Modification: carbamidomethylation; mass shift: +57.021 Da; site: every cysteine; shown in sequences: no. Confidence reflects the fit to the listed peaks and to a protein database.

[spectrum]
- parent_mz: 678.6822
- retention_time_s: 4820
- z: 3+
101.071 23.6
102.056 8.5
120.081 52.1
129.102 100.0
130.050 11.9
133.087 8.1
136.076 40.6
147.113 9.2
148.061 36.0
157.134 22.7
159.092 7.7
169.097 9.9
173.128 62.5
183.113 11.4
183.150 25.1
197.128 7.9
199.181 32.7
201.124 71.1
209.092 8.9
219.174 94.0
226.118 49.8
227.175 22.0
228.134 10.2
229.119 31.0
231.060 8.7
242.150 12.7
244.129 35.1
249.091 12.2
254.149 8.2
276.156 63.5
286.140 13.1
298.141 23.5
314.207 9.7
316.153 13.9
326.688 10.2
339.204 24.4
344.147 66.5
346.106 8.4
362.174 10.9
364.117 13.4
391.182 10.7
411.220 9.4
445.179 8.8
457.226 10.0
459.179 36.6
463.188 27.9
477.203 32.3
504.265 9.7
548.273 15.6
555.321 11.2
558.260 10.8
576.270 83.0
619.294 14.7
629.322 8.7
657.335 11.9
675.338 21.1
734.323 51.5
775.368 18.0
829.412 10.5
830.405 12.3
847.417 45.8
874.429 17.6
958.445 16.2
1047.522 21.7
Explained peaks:
101.071 Q immonium
102.056 E immonium
130.050 y1-H2O
148.061 y1
276.156 y2
298.141 b3-H2O
314.207 int(ISL)
316.153 b3
344.147 int(LDD)
346.106 int(DTM[Oxidation]-H2O)
362.174 int(TM[Oxidation]I)
364.117 int(DTM[Oxidation])
391.182 y3
445.179 b4-H2O
463.188 b4
477.203 int(DTM[Oxidation]I)
504.265 y4
548.273 a5
558.260 b5-H2O
576.270 b5
619.294 y5
657.335 b6-H2O
675.338 b6
734.323 y6
847.417 y7
874.429 b8
1047.522 y9
Proposed peptides:
1. VDTM[Oxidation]IVQAISLLDDLDKE (confidence 0.98)
PTMs: oxidation on M4; Calculated monoisotopic mass: 2033.0238 Da; Error: +0.5 ppm; Share of listed intensity explained: 42%; Bond coverage: 13 of 17; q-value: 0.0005; From protein: Nucleolar protein 58 (Nop58, Q6DFW4); Species: Mus musculus; Observed mass: 2033.025 Da; Specificity: one end was not made by the enzyme; Residues the ladder does not order: V1-T3, Q7-A8, S10-L11

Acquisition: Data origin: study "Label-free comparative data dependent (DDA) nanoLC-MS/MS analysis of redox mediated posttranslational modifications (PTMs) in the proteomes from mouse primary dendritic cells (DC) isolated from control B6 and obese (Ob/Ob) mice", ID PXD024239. The biological material was derived from Mus musculus. The study asks whether obesity and type 2 diabetes-like metabolic conditions increase glycation, glycoxidation and carbonylation of proteins in antigen presenting cells. Dendritic cells were isolated from leptin-deficient Ob/Ob mice and age-matched C57BL/6 controls in biological triplicates, and label-free bottom-up proteomics mapped redox-mediated post-translational modifications. Proteolytic enzyme: trypsin. The mass spectrometer was Q Exactive HF.